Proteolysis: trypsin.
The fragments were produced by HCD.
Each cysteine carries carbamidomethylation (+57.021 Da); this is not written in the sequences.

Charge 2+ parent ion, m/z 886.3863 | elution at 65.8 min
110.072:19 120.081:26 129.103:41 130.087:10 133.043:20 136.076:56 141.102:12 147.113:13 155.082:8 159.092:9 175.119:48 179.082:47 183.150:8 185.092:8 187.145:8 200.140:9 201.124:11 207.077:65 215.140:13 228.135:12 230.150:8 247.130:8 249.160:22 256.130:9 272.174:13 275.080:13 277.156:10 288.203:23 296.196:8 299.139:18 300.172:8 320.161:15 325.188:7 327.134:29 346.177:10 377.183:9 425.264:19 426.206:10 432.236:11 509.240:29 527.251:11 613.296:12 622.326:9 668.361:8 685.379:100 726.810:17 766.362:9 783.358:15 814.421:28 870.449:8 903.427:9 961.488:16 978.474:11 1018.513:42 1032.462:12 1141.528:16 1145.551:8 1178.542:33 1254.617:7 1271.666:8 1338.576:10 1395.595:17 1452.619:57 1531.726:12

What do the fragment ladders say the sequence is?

The precursor, m/z 886.3863 with charge state 2+, has neutral mass 1770.758 Da.

Reading the y ions from the C-terminus, with water plus a proton (19.018) as the start:
y1 175.119: +156.101 = R
y2 288.203: +113.084 = L/I
y3 425.264: +137.061 = H
y5 685.379: +260.115 = perhaps L/I + M(+15.99), or P + Y (order unknown)
y6 814.421: +129.042 = E
y7 961.488: +147.067 = F
y8 1018.513: +57.025 = G
y9 1178.542: +160.029 = C(+57.02)
y10 1338.576: +160.034 = C(+57.02)
y11 1395.595: +57.019 = G
y12 1452.619: +57.024 = G
The last y ion falls 319.15 short of MH+, which corresponds to perhaps R + Y (order unknown)

b ladder, read from the N-terminal end, beginning with a proton (1.007):
b1 207.077: +206.070 = Y with the terminal +43.01
b2 320.161: +113.084 = L/I
b3 377.183: +57.022 = G

These singly charged ions give only part of the sequence: (+43.01)-YLGGCCGFE(260.115 Da)HLR. Any L could be I.

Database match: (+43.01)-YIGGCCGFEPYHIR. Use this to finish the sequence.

260.115 Da is PY, whose residues add up to 260.116.
The peptide's calculated mass is 1770.761 Da.

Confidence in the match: high, 99%
Peaks accounted for: H immonium 110.072; F immonium 120.081; C(cam) immonium 133.043; Y immonium 136.076; y1 175.119; a1 179.082; b1 207.077; int. IGG 228.135; int. GGC 275.080; y2 288.203; b2 320.161; b3 377.183; y3 425.264; y5 685.379; y12^2+ 726.810; y13^2+ 783.358; y6 814.421; y7 961.488; y8 1018.513; y9 1178.542; y10 1338.576; y11 1395.595; y12 1452.619